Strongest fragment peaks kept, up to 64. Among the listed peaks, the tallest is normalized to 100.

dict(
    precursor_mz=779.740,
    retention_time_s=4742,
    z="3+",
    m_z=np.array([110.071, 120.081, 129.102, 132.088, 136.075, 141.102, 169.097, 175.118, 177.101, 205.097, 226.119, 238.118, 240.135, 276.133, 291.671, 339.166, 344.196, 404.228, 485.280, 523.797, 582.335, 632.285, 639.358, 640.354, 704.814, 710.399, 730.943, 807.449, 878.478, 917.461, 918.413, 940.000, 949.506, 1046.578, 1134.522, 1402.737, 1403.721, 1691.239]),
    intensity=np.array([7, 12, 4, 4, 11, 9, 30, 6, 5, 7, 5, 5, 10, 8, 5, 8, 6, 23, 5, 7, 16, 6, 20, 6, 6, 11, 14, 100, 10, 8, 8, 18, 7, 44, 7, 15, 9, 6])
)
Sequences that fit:
* GFAASSFPAVPASTPAAPAGPPGGVR (probable, 90%)
Mods: none; Molecular formula: C106H161N29O31; Calculated mass: 2336.1913 Da; Matched intensity: 74%; Protein: SPOC domain-containing protein (TGME49_224720, S8G5M4); Residues the ladder does not order: G1-F2, A4-V10, P11-T14, P22-V25
Fragment matches: 807.449: y9, 1046.578: y12, 169.097: PA internal, 404.228: y9(2+), 639.358: y7, 582.335: y6, 1402.737: y16, 120.081: imm. F, 710.399: y8, 240.135: PAA internal, 878.478: y10, 141.102: PA-28 internal, 917.461: b10-18, 276.133: b3, 523.797: y12(2+), 949.506: y11, 205.097: b2, 175.118: y1, 485.280: y5, 177.101: a2, 291.671: y6(2+), 226.119: PAG internal

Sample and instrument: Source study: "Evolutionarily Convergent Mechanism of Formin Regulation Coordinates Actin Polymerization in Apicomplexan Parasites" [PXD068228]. The sample analysed here came from Toxoplasma gondii ME49. Sample conditions: strain: ME49; extract: in-gel tryptic digest. enzyme=trypsin. Data acquired on Orbitrap Eclipse.